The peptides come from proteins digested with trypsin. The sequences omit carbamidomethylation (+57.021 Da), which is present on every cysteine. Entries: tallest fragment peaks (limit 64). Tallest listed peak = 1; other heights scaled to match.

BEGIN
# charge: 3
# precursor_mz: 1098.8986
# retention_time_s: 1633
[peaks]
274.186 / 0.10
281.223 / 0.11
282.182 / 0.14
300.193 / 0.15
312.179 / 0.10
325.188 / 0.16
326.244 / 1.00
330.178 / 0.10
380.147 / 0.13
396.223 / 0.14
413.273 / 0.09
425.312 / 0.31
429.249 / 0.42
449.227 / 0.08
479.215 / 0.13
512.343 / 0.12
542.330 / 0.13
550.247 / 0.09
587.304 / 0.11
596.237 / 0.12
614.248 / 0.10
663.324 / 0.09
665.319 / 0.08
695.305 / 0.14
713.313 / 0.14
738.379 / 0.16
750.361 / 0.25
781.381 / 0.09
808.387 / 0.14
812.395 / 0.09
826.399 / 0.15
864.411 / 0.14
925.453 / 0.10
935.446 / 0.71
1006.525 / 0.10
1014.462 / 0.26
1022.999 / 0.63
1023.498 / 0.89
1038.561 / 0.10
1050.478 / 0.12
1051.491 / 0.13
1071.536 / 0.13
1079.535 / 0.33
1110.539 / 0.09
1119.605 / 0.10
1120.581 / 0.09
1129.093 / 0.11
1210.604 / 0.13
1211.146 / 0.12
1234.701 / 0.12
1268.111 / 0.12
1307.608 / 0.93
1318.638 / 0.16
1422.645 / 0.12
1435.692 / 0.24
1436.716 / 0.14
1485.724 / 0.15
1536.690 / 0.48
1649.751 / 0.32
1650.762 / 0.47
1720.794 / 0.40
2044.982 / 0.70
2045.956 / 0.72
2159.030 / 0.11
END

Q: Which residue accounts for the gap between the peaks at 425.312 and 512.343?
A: That is a gap of 87.031, so it matches serine (S) (residue mass 87.032).

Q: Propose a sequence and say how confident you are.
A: LVIVSFTDYVLPNLALNDGSLDANYFQHR
Estimated probability: 99%
Next best: none in contention

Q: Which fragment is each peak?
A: int. IVS-H2O (282.182); int. IVS (300.193); y2 (312.179); int. LPN (325.188); b3 (326.244); int. TDY (380.147); int. PNLA (396.223); b4 (425.312); int. TDYV (479.215); b5 (512.343); y4 (587.304); y5 (750.361); y6 (864.411); y7 (935.446); y18++ (1022.999); y18++ 13C (1023.498); b9 (1038.561); y8 (1050.478); y8 13C (1051.491); y19++ (1079.535); b10-H2O (1119.605); y21++ (1210.604); y22++ (1268.111); y11 (1307.608); y23++ (1318.638); y12 (1422.645); y25++ (1435.692); y13 (1536.690); y14 (1649.751); y14 13C (1650.762); y15 (1720.794); y18 (2044.982)

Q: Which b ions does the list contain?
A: b3, b4, b5 and b9.